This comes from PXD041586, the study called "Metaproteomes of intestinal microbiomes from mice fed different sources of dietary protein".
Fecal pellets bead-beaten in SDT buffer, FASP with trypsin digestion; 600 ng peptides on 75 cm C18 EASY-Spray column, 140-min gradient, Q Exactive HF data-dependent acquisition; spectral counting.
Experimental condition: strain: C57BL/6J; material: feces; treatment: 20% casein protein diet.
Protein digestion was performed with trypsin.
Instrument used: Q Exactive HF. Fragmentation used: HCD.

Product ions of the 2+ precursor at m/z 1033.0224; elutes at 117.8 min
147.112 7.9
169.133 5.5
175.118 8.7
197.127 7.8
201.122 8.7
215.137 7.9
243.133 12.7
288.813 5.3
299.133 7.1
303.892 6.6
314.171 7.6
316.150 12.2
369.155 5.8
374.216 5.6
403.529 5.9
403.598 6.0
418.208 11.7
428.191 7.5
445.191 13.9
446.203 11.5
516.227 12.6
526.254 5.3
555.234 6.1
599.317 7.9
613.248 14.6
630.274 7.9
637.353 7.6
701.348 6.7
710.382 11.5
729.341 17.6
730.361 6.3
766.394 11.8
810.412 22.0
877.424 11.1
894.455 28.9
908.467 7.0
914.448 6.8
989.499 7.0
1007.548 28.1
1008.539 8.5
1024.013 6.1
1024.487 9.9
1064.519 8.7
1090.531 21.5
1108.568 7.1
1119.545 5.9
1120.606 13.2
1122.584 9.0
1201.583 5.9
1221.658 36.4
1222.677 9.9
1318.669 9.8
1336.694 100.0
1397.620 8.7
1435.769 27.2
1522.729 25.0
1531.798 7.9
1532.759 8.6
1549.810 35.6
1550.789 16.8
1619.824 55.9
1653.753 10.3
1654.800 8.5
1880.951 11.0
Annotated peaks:
147.112  y1 +K
637.353  y5
766.394  y6 +E
894.455  y7 +Q
1007.548  y8 +I
1120.606  y9 +L
1221.658  y10 +T
1336.694  y11 +D
1435.769  y12 +V
1549.810  y13 +N
989.499  y17(2+)
316.150  b3 +SDL
445.191  b4 +E
516.227  b5 +A
630.274  b6 +N
729.341  b7 +V
877.424  y7-NH3
1318.669  y11-H2O
1531.798  y13-H2O
1532.759  y13-NH3
613.248  b6-NH3
701.348  a7
1024.013  p-H2O(2+)
197.127  internal TL-H2O
215.137  internal TL
243.133  internal LE
314.171  internal LEA
Hits: {"SDLEANVDTLIQETEFLK": "secure"}
Modified residues: none
Monoisotopic mass: 2064.0263 Da
Error: +1.9 ppm
Intensity explained: 55%
Bond coverage: 13 of 17
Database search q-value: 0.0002
Precursor neutral mass: 2064.030 Da
Stretches of unproven order: D2-L3, T14-L17